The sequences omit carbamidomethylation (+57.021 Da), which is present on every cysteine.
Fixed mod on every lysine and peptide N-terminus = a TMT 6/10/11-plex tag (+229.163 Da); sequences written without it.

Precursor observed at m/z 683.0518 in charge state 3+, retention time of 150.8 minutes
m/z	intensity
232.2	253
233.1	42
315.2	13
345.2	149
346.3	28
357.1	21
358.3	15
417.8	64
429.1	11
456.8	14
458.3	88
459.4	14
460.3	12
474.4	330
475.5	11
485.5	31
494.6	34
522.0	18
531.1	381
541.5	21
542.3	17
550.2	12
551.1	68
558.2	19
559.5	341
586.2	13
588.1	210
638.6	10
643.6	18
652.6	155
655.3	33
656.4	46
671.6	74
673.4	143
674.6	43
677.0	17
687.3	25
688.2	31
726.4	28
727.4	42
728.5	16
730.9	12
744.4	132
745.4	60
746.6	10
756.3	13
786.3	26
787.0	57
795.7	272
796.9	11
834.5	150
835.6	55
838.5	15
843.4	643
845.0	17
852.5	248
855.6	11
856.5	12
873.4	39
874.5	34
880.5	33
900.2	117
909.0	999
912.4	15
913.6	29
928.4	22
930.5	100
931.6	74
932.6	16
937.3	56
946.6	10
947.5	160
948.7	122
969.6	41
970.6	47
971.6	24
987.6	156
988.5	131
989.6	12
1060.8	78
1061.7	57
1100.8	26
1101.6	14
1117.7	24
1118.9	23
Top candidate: QSLEFLLGGEANTILGR [0.99]
Molecular formula: C88[13C]4H152N23[15N]O28 | Monoisotopic mass: 2046.1312 Da | Precursor error: +1.1 ppm | Matched intensity: 64% | Bonds covered: 10 of 16 | Protein match: Ankyrin repeat protein (PAPYR_10338, A0ABQ8U654) | Residues: 1636-1652 | Taxon: Paratrimastix pyriformis | Neutral mass: 2046.134 Da
Annotated peaks: y2 232.2; y3 345.2; y4 458.3; y4 iso1 459.4; b6 2+ 474.4; b7 2+ 531.1; b8 2+ or y5 559.5; b9 2+ 588.1; b10 2+ 652.6; y6-NH3 656.4; y6 673.4; y6 iso1 674.6; y7-H2O 726.4; y7-NH3 727.4; y7-NH3 iso1 728.5; y7 744.4; b13 2+ 795.7; b5 834.5; b5 iso1 835.6; y8 873.4; b15 2+ 909.0; y9 930.5; y9 iso1 931.6; b6 947.5; b6 iso1 948.7; y10 987.6; b8 1117.7

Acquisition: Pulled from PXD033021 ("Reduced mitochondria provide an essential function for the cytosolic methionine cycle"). The analysed material came from Paratrimastix pyriformis. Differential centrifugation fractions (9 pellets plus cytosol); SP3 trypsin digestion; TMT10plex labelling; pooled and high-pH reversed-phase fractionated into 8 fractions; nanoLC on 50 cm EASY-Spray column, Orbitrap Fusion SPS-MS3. The digestion used trypsin. Acquired on Orbitrap Fusion with CID. Fragment tolerance: 0.5 m/z.